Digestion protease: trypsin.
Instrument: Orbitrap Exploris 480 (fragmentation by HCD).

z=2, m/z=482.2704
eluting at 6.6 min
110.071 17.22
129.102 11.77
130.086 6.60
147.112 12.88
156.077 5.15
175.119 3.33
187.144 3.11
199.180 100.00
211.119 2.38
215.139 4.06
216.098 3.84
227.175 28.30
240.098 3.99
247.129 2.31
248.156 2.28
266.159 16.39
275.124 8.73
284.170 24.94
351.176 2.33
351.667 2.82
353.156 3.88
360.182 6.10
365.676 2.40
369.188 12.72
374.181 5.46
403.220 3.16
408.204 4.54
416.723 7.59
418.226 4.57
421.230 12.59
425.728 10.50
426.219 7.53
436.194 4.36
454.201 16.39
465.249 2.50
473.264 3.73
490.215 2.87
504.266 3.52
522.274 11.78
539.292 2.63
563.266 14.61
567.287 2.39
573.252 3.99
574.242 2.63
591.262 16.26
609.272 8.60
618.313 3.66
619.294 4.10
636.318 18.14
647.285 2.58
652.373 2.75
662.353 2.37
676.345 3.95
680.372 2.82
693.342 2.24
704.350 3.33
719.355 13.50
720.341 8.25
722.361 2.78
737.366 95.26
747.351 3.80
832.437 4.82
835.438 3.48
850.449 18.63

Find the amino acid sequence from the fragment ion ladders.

Precursor neutral mass is 962.526 Da (m/z 482.2704, charge state 2+).

Stepping through the y ions from the C-terminus, beginning from water plus a proton (19.018):
y1 147.112: +128.094 = K
y2 284.170: +137.058 = H
y3 421.230: +137.060 = H
y4 522.274: +101.044 = T
y5 636.318: +114.044 = N
y6 737.366: +101.048 = T
y7 850.449: +113.083 = L/I
What is left from the last y ion to MH+: 113.08 = L/I

From a start of one proton (1.007), the b ions read from the N-terminal end:
b2 227.175: +226.168 = a mass that would fit L/I + L/I
b(n) 680.372: +453.197 = an unresolved gap
The last b ion falls 265.15 short of MH+ minus water, which corresponds to a gap that could be H + K

The spectrum is assigned to LLTNTHHK, calculated mass 962.530 Da. The masses do not tell L from I, so that choice is not read from the ladders.

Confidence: 99%
Peak identities: imm H 110.071 | y1-H2O 129.102 | y1-NH3 130.086 | y1 147.112 | int LT-CO 187.144 | a2 199.180 | int LT 215.139 | int TN 216.098 | b2 227.175 | int HH-CO 247.129 | y2-H2O 266.159 | int HH 275.124 | y2 284.170 | int NTH 353.156 | y6-H2O++ 360.182 | y6++ 369.188 | y3-H2O 403.220 | y7-H2O++ 416.723 | y3 421.230 | y7++ 425.728 | int TNTH 454.201 | parent-H2O++ 473.264 | int NTHH 490.215 | y4-H2O 504.266 | y4 522.274 | y5-H2O 618.313 | y5-NH3 619.294 | y5 636.318 | a6 652.373 | b6-H2O 662.353 | b6 680.372 | y6-H2O 719.355 | y6-NH3 720.341 | y6 737.366 | y7-H2O 832.437 | y7 850.449